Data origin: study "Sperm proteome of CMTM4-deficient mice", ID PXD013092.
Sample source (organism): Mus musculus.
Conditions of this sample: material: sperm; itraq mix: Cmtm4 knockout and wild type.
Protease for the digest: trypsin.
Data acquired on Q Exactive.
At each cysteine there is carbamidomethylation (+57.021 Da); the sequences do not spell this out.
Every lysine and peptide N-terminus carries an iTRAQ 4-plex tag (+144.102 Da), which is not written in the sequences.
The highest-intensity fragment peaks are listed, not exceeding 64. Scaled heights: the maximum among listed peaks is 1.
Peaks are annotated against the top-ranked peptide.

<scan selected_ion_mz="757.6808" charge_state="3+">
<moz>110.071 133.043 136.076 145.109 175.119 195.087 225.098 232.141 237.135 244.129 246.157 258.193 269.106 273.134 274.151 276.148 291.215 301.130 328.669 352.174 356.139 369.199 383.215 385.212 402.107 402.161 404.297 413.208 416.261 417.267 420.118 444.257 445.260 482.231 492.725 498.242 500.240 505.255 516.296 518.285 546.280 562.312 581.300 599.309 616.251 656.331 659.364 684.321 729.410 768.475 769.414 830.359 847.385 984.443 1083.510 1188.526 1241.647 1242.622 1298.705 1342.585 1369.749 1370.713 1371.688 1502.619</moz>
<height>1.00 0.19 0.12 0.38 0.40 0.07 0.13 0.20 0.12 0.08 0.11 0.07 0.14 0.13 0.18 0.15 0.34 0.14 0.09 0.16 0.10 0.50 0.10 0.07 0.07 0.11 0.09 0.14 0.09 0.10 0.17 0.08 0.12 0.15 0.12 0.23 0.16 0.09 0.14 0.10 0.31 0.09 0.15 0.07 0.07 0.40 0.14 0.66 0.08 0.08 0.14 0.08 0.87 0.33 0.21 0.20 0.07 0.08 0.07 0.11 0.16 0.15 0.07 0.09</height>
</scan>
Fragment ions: y1 +R = 175.12, y2 +G = 232.14, y3 +H = 369.20, y4 +E = 498.24, y5 +W = 684.32, y6 +Y = 847.39, y7 +H = 984.44, y7++ = 492.73, y8 +V = 1083.51, y11 +GSD = 1342.59, y12 +C = 1502.62, b1 +M = 276.15, b2 +H = 413.21, b3 +S = 500.24, b4 +V = 599.31, b5 +G = 656.33, b5++ = 328.67, b6 +I = 769.41, b6++ = 385.21, b10 = 1188.53, y3-NH3 = 352.17, y6-NH3 = 830.36, b3-H2O = 482.23, b4-H2O = 581.30, int HG = 195.09, int HS = 225.10, int VH = 237.14, int SVG = 244.13, int HY-CO = 273.13, int HY = 301.13, int CGSD = 420.12, int HYWE = 616.25, H immonium = 110.07, C(cam) immonium = 133.04, Y immonium = 136.08, tag ion = 145.11
Proposed sequence: MHSVGICGSDVHYWEHGR (firm)
Mods: only the fixed ones
Calculated mass: 2270.0231 Da
Mass error: -1.1 ppm
Explained intensity: 71%
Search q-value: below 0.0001
Organism: Mus musculus
Order not shown by the fragments: G8-D10